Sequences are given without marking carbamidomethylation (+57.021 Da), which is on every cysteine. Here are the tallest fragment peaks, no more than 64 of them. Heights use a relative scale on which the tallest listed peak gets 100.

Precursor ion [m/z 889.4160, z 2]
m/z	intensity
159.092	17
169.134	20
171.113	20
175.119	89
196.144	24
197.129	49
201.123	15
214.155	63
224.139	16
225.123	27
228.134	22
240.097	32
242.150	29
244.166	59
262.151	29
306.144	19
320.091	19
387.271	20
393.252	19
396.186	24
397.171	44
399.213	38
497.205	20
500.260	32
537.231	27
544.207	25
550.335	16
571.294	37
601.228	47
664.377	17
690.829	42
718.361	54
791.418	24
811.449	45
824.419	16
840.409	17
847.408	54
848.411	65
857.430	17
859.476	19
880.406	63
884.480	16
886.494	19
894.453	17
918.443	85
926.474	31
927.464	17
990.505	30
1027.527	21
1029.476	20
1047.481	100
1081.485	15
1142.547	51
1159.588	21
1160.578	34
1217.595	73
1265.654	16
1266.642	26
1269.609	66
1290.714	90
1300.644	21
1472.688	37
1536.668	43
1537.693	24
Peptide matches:
1. QLGDM[Oxidation]GLEAEFATHSR, probability 99%
Modifications: oxidation on M5; Molecular formula: C74H116N22O27S; Error: +4.1 ppm; Intensity explained: 51%; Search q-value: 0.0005; Precursor neutral mass: 1776.817 Da; Order not shown by the fragments: Q1-L2, G3-M5
Assignments: 171.11 (internal LG), 175.12 (y1), 214.16 (a2), 224.14 (b2-H2O), 225.12 (b2-NH3), 242.15 (b2), 262.15 (y2), 320.09 (internal GDM[Oxidation]), 396.19 (b4-H2O), 397.17 (b4-NH3), 399.21 (y3), 500.26 (y4), 544.21 (b5-NH3), 571.29 (y5), 601.23 (b6-NH3), 718.36 (y6), 847.41 (y7), 880.41 (precursor-H2O++), 918.44 (y8), 1029.48 (y9-H2O), 1047.48 (y9), 1142.55 (y10-H2O), 1160.58 (y10), 1217.60 (y11), 1536.67 (y14)

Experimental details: Peptides were produced with trypsin as the protease. The peptides were measured on Q Exactive.